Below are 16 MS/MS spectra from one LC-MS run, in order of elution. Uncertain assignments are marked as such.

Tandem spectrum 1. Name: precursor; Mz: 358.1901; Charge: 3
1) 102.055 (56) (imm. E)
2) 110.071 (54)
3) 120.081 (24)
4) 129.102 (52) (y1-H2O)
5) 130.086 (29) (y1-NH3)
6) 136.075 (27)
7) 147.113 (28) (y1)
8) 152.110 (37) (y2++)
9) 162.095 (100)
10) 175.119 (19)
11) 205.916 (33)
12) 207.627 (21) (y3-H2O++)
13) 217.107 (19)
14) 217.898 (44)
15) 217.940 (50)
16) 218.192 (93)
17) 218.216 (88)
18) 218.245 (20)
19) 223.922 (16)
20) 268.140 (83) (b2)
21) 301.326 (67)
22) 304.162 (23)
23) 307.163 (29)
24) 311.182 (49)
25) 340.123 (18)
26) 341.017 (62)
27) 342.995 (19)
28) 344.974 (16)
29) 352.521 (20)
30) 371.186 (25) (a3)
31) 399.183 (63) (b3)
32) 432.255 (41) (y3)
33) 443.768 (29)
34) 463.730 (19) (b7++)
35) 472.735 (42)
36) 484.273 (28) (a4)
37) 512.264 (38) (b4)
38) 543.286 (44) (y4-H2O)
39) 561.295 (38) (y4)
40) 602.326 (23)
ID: (pyro)-QRMLEERK
Confidence in the match: 0.99
Next best: n/a
Molecular formula: C44H77N15O14S | Precursor error: -1.0 ppm | Bond coverage: 6 of 7 | Protein: NADH dehydrogenase [ubiquinone] 1 beta subcomplex subunit 10 (Ndufb10, Q9DCS9) | Precursor neutral mass: 1071.548 Da | Stretches of unproven order: Q1-R2

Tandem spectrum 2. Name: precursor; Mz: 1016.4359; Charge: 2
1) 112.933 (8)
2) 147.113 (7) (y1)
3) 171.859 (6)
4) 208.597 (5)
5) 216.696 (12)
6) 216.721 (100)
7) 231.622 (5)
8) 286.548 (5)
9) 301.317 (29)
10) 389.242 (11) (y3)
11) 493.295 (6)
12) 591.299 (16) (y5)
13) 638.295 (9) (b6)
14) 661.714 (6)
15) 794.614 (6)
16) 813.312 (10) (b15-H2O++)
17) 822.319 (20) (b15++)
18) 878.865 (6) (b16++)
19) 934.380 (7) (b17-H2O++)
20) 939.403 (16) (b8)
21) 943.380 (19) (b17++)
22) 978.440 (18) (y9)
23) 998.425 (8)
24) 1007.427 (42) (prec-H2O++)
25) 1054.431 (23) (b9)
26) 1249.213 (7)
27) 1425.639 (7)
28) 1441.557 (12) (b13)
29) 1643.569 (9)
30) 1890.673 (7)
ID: EAGRSHWDDGTNDSDLEK
Confidence in the match: 0.90
Next best: n/a
Molecular formula: C82H122N26O35 | Precursor error: +0.3 ppm | Bond coverage: 7 of 17 | Protein: Microtubule-associated protein 1A (Map1a, Q9QYR6) | Precursor neutral mass: 2030.857 Da | Stretches of unproven order: E1-H6, W7-D8, G10-D13, S14-D15

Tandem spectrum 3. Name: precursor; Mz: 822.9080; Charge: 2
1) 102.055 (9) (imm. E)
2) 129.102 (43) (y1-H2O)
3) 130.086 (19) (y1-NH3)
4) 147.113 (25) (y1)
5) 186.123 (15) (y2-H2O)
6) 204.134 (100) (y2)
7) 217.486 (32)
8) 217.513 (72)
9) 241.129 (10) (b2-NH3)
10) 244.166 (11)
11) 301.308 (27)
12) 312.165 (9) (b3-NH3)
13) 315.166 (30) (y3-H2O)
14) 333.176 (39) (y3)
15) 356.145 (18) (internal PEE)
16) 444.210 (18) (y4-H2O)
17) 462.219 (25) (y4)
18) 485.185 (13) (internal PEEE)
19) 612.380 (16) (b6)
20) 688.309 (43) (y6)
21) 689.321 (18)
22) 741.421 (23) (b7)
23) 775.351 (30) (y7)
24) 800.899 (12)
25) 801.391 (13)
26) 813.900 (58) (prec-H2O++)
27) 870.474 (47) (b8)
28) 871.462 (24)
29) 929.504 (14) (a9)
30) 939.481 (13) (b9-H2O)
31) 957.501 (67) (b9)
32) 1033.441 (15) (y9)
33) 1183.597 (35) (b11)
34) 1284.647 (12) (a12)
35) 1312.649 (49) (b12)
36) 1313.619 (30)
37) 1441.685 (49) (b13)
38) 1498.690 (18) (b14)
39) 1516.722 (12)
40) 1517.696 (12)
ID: TRALGLEESPEEEGK
Confidence in the match: 0.99
Next best: n/a
Molecular formula: C68H113N19O28 | Precursor error: +0.7 ppm | Bond coverage: 8 of 14 | Protein: Microtubule-associated protein 1A (Map1a, Q9QYR6) | Precursor neutral mass: 1643.801 Da | Stretches of unproven order: T1-L6, P10-E11

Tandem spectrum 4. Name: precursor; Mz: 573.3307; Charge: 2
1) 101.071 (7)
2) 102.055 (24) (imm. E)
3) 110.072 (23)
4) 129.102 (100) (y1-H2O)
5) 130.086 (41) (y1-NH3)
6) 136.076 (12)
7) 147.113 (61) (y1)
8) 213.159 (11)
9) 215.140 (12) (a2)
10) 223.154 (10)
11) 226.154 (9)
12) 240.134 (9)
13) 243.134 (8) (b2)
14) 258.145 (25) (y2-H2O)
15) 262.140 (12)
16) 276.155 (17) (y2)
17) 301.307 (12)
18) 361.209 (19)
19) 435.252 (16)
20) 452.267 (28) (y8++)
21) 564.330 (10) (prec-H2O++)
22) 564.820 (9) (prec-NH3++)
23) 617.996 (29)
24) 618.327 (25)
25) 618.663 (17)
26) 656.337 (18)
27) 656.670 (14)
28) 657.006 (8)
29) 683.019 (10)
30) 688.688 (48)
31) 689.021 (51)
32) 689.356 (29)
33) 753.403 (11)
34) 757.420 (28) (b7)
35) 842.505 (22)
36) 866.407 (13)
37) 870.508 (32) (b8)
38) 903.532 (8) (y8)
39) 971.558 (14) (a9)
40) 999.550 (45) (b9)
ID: LEARLSSLEK
Confidence in the match: 0.90
Next best: n/a
Molecular formula: C49H88N14O17 | Precursor error: +1.4 ppm | Bond coverage: 4 of 9 | Protein: Elongation factor 1-delta (Eef1d, P57776) | Precursor neutral mass: 1144.647 Da | Stretches of unproven order: L1-E2, A3-S7

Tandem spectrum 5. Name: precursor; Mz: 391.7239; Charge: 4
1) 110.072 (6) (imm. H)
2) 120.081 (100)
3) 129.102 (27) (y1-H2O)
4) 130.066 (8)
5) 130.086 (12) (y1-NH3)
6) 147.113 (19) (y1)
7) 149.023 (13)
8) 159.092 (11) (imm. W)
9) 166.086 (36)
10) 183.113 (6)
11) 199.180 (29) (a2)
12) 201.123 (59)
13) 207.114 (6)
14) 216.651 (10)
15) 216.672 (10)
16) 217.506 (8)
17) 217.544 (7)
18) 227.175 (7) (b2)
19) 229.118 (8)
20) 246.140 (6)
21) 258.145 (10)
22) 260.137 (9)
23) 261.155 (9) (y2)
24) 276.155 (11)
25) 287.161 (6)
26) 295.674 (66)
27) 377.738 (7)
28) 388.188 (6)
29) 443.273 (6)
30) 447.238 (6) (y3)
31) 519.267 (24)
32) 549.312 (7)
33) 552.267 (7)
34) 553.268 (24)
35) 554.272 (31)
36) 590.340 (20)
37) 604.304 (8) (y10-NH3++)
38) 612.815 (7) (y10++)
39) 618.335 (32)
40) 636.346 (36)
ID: LIILRHGEGQWNK
Confidence in the match: 0.90
Next best: n/a
Molecular formula: C71H114N22O18 | Precursor error: -1.1 ppm | Bond coverage: 5 of 12 | Protein: Bisphosphoglycerate mutase (Bpgm, P15327) | Precursor neutral mass: 1562.866 Da | Stretches of unproven order: L4-Q10

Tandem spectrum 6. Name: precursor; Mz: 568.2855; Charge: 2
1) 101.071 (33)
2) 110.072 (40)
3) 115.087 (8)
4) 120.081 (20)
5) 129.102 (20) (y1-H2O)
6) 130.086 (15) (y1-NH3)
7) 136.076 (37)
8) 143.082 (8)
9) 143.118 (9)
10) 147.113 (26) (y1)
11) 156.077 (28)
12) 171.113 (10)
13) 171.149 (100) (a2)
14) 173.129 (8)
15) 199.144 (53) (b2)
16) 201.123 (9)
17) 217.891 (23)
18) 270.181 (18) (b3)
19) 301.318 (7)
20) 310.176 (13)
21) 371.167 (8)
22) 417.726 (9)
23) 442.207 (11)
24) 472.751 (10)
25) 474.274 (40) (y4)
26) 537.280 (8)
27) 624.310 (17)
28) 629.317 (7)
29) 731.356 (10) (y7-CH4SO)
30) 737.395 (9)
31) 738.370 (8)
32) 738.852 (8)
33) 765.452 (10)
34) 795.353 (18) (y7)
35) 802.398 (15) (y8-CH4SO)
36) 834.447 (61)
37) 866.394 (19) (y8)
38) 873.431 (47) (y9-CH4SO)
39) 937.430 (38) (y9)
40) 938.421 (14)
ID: VVAACAM(ox)PVMK
Confidence in the match: 0.99
Next best: n/a
Molecular formula: C48H86N12O13S3 | Precursor error: -3.1 ppm | Bond coverage: 5 of 10 | Protein: NADH-ubiquinone oxidoreductase 75 kDa subunit, mitochondrial (Ndufs1, Q91VD9) | Precursor neutral mass: 1134.556 Da | Stretches of unproven order: C5-M7, P8-M10

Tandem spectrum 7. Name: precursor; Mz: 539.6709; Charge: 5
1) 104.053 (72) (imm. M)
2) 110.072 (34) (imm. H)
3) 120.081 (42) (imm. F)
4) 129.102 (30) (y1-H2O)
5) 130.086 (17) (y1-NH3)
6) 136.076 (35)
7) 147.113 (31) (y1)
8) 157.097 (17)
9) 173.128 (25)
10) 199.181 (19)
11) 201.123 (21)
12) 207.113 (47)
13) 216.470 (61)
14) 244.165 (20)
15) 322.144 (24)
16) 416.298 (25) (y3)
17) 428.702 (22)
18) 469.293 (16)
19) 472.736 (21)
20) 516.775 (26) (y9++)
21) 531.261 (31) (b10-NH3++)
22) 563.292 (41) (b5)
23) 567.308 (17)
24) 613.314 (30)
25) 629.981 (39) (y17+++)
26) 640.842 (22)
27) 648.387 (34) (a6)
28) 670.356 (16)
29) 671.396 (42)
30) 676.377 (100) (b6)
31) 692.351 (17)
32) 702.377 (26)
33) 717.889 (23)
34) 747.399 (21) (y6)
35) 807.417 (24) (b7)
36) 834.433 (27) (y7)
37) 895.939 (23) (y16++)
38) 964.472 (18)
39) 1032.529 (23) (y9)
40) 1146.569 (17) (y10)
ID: FRASTIMPSSSFHVNPTSSEDLRK
Confidence in the match: 0.90
Next best: n/a
Molecular formula: C116H184N34O38S | Precursor error: -1.9 ppm | Bond coverage: 10 of 23 | Protein: Rab11 family-interacting protein 2 (Rab11fip2, G3XA57) | Precursor neutral mass: 2693.318 Da | Stretches of unproven order: F1-T5, S9-V14, P16-T17, S19-D21, L22-R23

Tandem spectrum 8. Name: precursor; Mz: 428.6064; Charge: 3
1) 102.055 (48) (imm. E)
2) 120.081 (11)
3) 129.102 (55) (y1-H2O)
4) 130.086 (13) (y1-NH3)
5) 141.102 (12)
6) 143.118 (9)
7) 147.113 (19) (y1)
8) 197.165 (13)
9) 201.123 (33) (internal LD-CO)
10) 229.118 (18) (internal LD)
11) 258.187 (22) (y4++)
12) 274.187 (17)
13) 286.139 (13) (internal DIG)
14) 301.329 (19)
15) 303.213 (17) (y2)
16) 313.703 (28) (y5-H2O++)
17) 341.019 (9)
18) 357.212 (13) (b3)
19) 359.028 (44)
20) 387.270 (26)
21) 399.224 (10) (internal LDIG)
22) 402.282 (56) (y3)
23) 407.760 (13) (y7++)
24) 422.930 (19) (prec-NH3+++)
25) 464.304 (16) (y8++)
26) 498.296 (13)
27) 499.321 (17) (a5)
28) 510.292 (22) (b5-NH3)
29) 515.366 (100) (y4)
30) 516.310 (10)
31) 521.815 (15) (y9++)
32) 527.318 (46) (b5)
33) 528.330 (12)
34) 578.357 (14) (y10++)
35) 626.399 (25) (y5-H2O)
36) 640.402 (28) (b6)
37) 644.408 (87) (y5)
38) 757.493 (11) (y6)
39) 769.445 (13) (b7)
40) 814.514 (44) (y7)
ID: KLDIGLELVRK
Confidence in the match: 0.99
Next best: n/a
Molecular formula: C58H106N16O16 | Precursor error: +0.1 ppm | Bond coverage: 10 of 10 | Protein: Tudor and KH domain-containing protein (Tdrkh, Q80VL1) | Precursor neutral mass: 1282.797 Da | Stretches of unproven order: none

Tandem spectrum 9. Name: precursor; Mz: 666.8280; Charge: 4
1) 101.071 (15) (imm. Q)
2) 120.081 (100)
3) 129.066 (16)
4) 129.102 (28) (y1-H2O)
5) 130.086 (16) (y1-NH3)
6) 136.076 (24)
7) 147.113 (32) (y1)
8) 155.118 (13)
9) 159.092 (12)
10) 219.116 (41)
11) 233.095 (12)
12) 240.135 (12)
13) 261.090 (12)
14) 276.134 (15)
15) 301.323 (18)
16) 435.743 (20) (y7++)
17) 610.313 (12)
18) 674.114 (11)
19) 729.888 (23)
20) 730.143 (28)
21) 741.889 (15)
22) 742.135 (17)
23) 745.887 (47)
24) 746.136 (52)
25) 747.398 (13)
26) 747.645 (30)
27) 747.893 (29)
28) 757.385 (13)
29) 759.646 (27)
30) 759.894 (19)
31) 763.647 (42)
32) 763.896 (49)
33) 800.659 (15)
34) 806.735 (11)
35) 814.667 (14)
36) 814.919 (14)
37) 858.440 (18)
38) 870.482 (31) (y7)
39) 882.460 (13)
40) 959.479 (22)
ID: MVGTVIM(ox)MRMNQDGLTPQQRVDK
Confidence in the match: 0.20
Next best: MVGTVIMM(ox)RMNQDGLTPQQRVDK (prob. 0.15); MVGTVIMMRM(ox)NQDGLTPQQRVDK (prob. 0.15); M(ox)VGTVIMMRMNQDGLTPQQRVDK (prob. 0.10); anything else (prob. 0.40)
Too few site-determining ions to place the modification firmly.
Precursor neutral mass: 2663.283 Da

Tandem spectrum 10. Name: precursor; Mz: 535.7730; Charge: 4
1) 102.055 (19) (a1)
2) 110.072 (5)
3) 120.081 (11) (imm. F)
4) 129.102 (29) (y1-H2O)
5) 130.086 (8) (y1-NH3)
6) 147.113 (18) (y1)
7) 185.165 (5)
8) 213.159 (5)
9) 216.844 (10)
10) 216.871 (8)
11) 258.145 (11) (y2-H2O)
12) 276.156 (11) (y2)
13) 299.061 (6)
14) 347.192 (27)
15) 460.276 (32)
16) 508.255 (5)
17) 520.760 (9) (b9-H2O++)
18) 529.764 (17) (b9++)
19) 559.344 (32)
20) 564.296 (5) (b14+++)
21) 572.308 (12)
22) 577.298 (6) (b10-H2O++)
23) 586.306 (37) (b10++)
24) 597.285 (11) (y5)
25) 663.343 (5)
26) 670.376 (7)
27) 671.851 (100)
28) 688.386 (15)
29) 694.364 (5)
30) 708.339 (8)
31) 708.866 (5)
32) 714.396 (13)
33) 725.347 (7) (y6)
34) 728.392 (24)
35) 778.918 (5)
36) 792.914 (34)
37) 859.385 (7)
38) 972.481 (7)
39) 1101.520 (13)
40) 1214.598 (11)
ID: EREARDSLTLPFQFSSEK
Confidence in the match: 0.90
Next best: n/a
Molecular formula: C93H146N26O32 | Precursor error: +1.5 ppm | Bond coverage: 7 of 17 | Protein: Elongator complex protein 5 (Elp5, Q99L85) | Precursor neutral mass: 2139.063 Da | Stretches of unproven order: E1-T9, P11-F12
Looks chimeric with: KLELSENRISGDLEVLAEK [z=4] - y3 347.192, y4 460.276, y5 559.344, y6 688.386

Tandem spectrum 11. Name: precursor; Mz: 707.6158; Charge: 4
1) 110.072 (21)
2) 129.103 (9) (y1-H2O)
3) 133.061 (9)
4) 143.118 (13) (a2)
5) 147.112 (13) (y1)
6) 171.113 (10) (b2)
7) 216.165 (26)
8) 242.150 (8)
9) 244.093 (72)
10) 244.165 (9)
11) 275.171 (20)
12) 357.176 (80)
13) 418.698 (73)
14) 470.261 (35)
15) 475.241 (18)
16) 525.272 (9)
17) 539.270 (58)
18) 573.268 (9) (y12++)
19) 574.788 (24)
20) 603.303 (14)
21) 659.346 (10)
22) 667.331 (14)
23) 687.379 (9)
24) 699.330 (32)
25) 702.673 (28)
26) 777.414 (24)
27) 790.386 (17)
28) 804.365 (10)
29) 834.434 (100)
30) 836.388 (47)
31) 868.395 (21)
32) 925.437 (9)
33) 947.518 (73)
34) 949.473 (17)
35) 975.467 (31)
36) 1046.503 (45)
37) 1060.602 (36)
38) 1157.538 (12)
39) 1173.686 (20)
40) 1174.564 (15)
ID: GIIDSTVSEQRQVVAVTGDGTNDGPALK
Confidence in the match: 0.60
Next best: anything else (prob. 0.40)
Precursor neutral mass: 2826.434 Da

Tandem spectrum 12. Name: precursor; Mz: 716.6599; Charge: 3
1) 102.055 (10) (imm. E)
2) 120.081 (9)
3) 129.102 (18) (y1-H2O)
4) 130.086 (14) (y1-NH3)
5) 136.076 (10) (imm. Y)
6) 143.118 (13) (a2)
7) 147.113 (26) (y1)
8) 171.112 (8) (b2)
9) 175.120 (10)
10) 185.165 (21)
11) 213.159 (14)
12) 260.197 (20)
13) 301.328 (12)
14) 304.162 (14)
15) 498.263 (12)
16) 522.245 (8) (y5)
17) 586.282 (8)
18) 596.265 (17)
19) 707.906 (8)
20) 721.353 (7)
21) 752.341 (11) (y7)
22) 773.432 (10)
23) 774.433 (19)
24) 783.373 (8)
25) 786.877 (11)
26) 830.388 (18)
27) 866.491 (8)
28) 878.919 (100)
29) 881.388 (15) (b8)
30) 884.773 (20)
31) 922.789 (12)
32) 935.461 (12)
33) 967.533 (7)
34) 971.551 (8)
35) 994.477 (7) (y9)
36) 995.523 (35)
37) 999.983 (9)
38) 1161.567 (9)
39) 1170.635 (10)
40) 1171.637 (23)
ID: GLDYAEMTATTLETESSNSK
Confidence in the match: 0.90
Next best: n/a
Molecular formula: C88H142N22O38S | Precursor error: +0.1 ppm | Bond coverage: 6 of 19 | Protein: Neurobeachin (Nbea, Q9EPN1) | Precursor neutral mass: 2146.958 Da | Stretches of unproven order: G1-L2, D3-T8, A9-T11, L12-E13, T14-E15, S16-S19

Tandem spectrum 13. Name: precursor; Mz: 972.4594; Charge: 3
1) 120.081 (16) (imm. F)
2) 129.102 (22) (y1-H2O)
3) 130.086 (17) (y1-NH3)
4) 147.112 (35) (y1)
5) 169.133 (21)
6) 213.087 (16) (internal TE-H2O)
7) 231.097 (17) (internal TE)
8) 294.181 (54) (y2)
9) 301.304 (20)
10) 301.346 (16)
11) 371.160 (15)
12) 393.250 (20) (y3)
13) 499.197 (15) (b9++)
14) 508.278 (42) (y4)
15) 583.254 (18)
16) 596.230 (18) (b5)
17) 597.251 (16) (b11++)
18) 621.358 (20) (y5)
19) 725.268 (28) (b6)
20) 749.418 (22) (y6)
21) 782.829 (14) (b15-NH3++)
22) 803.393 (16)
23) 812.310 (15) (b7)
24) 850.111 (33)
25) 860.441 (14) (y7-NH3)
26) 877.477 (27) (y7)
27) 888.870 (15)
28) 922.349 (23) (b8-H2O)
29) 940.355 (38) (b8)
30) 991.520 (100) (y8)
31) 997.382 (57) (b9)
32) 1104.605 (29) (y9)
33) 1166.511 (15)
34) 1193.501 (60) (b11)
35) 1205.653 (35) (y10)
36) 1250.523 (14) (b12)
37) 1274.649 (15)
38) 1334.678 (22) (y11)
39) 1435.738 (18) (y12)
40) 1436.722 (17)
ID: AEEHEESQGPVGTETETINQQLDVFK
Confidence in the match: 0.99
Next best: n/a
Molecular formula: C123H191N33O49 | Precursor error: +3.3 ppm | Bond coverage: 19 of 25 | Protein: Dystonin (Dst, Q91ZU6) | Precursor neutral mass: 2914.356 Da | Stretches of unproven order: A1-E5, P10-V11, T13-E14

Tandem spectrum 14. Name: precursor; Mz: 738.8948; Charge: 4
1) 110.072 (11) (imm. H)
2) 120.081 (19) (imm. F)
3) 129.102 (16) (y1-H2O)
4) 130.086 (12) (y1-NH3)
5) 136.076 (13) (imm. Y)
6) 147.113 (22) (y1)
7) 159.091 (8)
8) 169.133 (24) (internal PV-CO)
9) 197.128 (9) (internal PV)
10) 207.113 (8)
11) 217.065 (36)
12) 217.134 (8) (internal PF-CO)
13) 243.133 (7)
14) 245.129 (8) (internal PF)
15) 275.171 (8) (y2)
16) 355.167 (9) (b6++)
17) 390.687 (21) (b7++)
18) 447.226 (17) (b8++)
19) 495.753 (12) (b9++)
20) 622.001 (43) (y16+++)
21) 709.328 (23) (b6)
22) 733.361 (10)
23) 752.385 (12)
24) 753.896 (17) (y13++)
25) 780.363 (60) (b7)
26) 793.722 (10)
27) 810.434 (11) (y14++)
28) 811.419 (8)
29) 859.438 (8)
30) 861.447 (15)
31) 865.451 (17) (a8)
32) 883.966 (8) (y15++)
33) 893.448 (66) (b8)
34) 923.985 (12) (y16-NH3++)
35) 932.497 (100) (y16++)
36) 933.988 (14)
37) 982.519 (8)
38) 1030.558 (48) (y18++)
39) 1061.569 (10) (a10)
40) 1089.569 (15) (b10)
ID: RPPDNEALPVPFLHAQRYVSGYGLQK
Confidence in the match: 0.90
Next best: n/a
Molecular formula: C135H206N38O37 | Precursor error: +3.2 ppm | Bond coverage: 10 of 25 | Protein: GPI-anchor transamidase component PIGT (Pigt, Q8BXQ2) | Precursor neutral mass: 2951.550 Da | Stretches of unproven order: R1-E6, H14-L24

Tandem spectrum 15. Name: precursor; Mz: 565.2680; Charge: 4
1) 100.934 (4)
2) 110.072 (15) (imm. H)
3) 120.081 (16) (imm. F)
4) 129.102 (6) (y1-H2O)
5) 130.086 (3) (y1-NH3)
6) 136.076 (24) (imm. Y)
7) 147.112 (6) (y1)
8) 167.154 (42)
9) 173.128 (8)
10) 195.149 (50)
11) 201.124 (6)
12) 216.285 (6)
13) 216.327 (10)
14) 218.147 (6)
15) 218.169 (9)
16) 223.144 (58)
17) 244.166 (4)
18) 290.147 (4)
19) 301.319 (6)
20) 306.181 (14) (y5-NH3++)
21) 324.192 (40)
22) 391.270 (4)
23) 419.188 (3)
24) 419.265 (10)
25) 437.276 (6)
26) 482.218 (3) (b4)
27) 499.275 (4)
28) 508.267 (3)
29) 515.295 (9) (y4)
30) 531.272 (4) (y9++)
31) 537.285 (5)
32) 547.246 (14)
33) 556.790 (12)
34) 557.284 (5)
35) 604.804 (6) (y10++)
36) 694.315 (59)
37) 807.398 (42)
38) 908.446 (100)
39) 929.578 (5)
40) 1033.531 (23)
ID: ICHQIEYYFGDFNLPRDK
Confidence in the match: 0.90
Next best: n/a
Molecular formula: C104H148N26O29S | Precursor error: -8.7 ppm | Bond coverage: 5 of 17 | Protein: Lupus La protein homolog (Ssb, P32067) | Precursor neutral mass: 2257.043 Da | Stretches of unproven order: I1-Q4, I5-Y8, G10-L14, P15-D17

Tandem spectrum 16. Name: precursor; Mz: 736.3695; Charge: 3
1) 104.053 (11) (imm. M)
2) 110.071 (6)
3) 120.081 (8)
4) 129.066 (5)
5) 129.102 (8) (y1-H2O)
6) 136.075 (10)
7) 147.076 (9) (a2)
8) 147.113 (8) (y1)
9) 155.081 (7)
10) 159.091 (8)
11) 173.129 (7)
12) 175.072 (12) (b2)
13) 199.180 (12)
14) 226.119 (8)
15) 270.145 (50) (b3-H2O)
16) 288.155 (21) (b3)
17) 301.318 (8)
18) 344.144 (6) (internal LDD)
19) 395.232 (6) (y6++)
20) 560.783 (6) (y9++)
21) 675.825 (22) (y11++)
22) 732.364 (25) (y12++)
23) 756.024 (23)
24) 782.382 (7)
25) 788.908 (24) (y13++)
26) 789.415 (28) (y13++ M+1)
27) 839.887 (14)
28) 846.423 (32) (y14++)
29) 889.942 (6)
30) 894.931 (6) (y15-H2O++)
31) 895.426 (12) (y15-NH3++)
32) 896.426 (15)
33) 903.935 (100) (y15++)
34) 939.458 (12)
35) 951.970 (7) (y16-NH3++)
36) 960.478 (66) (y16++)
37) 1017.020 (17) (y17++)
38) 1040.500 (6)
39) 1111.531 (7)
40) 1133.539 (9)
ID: SSLLDDLLTESEDMAQRRK
Confidence in the match: 0.99
Next best: n/a
Molecular formula: C90H155N27O35S | Precursor error: -1.5 ppm | Bond coverage: 10 of 18 | Protein: Dynamin-1-like protein (Dnm1l, Q8K1M6) | Precursor neutral mass: 2206.087 Da | Stretches of unproven order: T9-E10, S11-D13, M14-R18

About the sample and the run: The sample material stems from Mus musculus. Experimental condition: strain: C57BL/10J; extract: SDS lysate, MED FASP LysC and trypsin digest. Proteins were proteolysed with trypsin. These are HCD spectra acquired on Q Exactive HF.